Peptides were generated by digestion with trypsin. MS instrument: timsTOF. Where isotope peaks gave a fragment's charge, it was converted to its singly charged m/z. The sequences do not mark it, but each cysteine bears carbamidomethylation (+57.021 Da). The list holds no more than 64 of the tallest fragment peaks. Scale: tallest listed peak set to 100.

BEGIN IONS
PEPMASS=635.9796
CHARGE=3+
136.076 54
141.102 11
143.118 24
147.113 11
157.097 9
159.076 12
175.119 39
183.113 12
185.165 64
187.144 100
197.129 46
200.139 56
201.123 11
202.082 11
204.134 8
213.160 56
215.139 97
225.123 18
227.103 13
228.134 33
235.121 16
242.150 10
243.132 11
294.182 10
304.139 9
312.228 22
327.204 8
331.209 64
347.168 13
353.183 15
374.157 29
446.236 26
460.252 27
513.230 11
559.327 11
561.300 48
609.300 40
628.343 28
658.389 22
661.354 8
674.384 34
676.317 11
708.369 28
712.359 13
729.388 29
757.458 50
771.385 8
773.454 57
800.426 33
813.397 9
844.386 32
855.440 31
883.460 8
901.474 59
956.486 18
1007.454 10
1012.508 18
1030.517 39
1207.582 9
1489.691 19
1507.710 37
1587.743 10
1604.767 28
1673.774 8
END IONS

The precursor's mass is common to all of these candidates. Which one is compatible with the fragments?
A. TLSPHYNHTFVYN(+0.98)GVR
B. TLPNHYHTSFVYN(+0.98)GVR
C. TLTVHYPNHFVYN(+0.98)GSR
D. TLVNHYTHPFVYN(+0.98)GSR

Which one? A, TLSPHYNHTFVYN(+0.98)GVR. Matched b and y ions by option: 12 for A, 7 for B, 3 for C and 3 for D.

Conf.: 99%
Assigned peaks:
  136.076 imm(Y)
  175.119 y1+
  187.144 a2+
  197.129 b2-H2O+
  215.139 b2+
  331.209 y3+
  446.236 y4+
  609.300 y5+
  708.369 y6+
  813.397 b7+
  855.440 y7+
  956.486 y8+
  1207.582 y10+
  1489.691 y12-H2O+
  1507.710 y12+
  1587.743 y13-NH3+
  1604.767 y13+
  1673.774 y14-H2O+